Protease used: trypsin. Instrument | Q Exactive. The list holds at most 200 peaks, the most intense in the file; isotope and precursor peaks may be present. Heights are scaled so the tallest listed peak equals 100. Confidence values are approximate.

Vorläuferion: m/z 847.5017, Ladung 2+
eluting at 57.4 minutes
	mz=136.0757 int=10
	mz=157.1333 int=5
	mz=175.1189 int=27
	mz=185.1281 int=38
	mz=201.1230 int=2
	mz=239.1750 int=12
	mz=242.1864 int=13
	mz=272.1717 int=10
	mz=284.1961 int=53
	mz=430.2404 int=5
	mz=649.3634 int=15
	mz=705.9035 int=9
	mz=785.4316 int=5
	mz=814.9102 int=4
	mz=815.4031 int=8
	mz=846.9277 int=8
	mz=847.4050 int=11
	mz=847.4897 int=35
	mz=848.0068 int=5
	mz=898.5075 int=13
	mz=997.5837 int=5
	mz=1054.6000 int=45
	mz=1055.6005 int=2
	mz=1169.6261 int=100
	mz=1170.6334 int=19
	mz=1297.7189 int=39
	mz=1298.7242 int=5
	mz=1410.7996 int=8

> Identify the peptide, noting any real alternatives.
IAVLKDGVLQQVGTPR
Chance of being right: 99%
Competing matches: nothing close

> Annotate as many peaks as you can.
y(1)	175.1189
y(2)	272.1717
y(4)	430.2404
y(7)	785.4316
y(8)	898.5075
y(9)	997.5837
y(10)	1054.6000
y(11)	1169.6261
y(12)	1297.7189
y(12)^2	649.3634
y(13)	1410.7996
y(13)^2	705.9035
b(2)	185.1281
b(3)	284.1961
a(2)	157.1333
int LK	242.1864
y(10) isotope	1055.6005
y(11) isotope	1170.6334
y(12) isotope	1298.7242

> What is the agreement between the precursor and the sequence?
Theory gives m/z 847.5016; the error is then +0.1 ppm.